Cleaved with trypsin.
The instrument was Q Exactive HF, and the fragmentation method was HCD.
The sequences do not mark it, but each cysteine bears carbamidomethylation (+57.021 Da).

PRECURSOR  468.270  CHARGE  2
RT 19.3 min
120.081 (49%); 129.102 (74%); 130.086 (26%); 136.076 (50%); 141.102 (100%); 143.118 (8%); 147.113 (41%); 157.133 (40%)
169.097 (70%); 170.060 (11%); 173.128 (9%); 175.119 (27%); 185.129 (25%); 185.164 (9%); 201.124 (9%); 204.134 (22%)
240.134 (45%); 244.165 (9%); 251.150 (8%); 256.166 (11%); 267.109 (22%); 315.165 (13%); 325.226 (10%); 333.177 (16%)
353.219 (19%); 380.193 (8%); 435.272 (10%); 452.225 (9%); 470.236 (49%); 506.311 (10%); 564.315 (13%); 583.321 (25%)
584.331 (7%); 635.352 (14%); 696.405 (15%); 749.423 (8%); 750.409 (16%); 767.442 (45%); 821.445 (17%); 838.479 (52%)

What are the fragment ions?
147.113	y_1+
204.134	y_2+
333.177	y_3+
470.236	y_4+
583.321	y_5+
696.405	y_6+
767.442	y_7+
838.479	y_8+
169.097	b_2+
240.134	b_3+
353.219	b_4+
129.102	y_1-H2O+
130.086	y_1-NH3+
315.165	y_3-H2O+
452.225	y_4-H2O+
750.409	y_7-NH3+
821.445	y_8-NH3+
141.102	a_2+
325.226	a_4+
157.133	int AL-CO
185.129	int AL
251.150	int IH
256.166	int AAL
267.109	int HE
380.193	int IHE
435.272	int ALIH

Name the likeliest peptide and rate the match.
PAALIHEGK
Confidence in the match: 99%

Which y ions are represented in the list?
y1, y2, y3, y4, y5, y6, y7 and y8.

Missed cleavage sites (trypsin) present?
Missed cleavages: none.

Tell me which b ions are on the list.
b2, b3 and b4.